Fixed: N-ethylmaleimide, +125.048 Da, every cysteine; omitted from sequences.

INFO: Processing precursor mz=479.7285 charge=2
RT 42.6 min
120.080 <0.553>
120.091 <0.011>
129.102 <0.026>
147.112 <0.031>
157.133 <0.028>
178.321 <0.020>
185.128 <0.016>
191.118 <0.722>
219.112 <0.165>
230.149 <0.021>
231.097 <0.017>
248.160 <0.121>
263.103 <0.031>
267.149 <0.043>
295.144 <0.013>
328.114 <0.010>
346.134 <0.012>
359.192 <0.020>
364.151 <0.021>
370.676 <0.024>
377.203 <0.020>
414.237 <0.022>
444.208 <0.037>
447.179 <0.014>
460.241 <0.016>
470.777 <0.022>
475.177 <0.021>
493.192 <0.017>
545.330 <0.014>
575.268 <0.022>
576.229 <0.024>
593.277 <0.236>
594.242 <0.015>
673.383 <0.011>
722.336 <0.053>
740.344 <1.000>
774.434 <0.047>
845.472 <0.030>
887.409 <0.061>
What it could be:
1. AFFDTETK, 0.99
Mods: none
Formula: C44H63N9O15
Theoretical neutral mass: 957.4444 Da
Error: -2.0 ppm
Observed mass: 957.442 Da
Specificity: one end was not made by the enzyme
Order not fixed by the main ion series: D4-T5
Marked peaks: 147.112 [y1]; 248.160 [y2]; 377.203 [y3]; 593.277 [y5]; 740.344 [y6]; 370.676 [y6(2+)]; 887.409 [y7]; 444.208 [y7(2+)]; 219.112 [b2]; 129.102 [y1-H2O]; 230.149 [y2-H2O]; 359.192 [y3-H2O]; 460.241 [y4-H2O]; 575.268 [y5-H2O]; 722.336 [y6-H2O]; 191.118 [a2]; 231.097 [int(TE)]; 263.103 [int(FD)]; 267.149 [int(FF-CO)]; 295.144 [int(FF)]; 364.151 [int(FDT)]; 493.192 [int(FDTE)]; 120.080 [F immonium]

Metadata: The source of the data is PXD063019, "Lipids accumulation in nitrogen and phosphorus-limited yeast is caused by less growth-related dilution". Organisms in this study: Yarrowia lipolytica and Rhodotorula toruloides. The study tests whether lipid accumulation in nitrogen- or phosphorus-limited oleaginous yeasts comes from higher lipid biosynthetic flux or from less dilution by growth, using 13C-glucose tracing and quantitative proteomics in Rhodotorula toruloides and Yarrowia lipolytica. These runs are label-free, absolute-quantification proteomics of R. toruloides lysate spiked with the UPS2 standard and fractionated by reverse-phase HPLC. Digest: trypsin. The data were collected using HCD fragmentation.